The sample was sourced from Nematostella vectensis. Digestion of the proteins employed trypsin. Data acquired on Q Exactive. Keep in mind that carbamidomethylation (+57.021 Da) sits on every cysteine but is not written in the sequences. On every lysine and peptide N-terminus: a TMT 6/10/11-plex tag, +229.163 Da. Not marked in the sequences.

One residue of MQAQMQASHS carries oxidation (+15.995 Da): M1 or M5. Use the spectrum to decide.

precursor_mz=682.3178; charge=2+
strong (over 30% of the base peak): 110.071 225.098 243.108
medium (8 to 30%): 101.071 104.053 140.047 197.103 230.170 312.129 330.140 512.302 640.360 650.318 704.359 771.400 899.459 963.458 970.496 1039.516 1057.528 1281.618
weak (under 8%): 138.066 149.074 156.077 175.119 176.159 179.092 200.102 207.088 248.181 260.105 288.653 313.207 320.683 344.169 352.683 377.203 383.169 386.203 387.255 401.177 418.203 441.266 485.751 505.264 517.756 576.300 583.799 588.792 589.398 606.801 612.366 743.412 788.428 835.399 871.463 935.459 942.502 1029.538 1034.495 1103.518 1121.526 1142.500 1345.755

Placement on M1 fits b2 at 505.264, b3 at 576.300 and b4 at 704.359; placement on M5 does not. The modification lies on M1, hence M(ox)QAQMQASHS.

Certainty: very strong, 99%
Peak labels: 101.071 (imm(Q)), 104.053 (imm(M)), 110.071 (imm(H)), 200.102 (int QA), 225.098 (y2-18), 230.170 (whole tag), 243.108 (y2), 260.105 (int QM), 312.129 (y3-18), 330.140 (y3), 377.203 (b1), 383.169 (y4-18), 401.177 (y4), 441.266 (b2-64), 505.264 (b2), 512.302 (b3-64), 576.300 (b3), 640.360 (b4-64), 650.318 (prec-64^2+), 704.359 (b4), 771.400 (b5-64), 835.399 (b5), 899.459 (b6-64), 935.459 (a6), 963.458 (b6), 970.496 (b7-64), 1034.495 (b7), 1057.528 (b8-64), 1103.518 (b8-18), 1121.526 (b8)